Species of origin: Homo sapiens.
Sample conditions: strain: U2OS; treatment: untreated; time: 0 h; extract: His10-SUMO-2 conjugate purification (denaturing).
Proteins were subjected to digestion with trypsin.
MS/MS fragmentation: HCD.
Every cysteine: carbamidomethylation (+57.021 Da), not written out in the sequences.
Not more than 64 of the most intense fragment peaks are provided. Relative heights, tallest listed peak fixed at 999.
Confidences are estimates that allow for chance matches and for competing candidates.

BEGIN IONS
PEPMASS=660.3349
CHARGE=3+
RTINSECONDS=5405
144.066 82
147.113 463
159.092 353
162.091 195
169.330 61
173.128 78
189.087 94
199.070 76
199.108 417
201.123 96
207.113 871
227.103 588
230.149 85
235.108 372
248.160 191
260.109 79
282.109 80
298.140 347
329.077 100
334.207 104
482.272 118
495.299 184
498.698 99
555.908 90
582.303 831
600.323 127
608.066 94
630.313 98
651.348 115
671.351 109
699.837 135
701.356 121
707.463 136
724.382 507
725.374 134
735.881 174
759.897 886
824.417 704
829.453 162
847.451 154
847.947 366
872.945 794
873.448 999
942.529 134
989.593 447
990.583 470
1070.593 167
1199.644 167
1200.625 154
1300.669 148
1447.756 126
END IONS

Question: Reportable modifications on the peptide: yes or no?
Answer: No reportable modification.

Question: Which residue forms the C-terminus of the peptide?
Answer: Lysine [K].

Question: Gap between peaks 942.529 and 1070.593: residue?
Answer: The spacing comes out at 128.064. That corresponds to glutamine (Q), residue mass 128.059.

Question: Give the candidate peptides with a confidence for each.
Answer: FSPEAFTEQLYRYVTK
Match confidence: 0.99

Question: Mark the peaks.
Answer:
* 873.448 = y14++ M+1
* 759.897 = y12++
* 207.113 = a2+
* 582.303 = y14+++
* 872.945 = y14++
* 824.417 = y13++
* 227.103 = int. PE
* 724.382 = y11++
* 147.113 = y1+
* 199.108 = int. PE-CO
* 235.108 = b2+
* 298.140 = int. PEA
* 248.160 = y2+
* 1070.593 = y8+
* 1199.644 = y9+
* 829.453 = y6+
* 1300.669 = y10+
* 942.529 = y7+
* 600.323 = y9++
* 1447.756 = y11+
* 201.123 = int. VT
* 230.149 = y2-H2O+
* 173.128 = int. VT-CO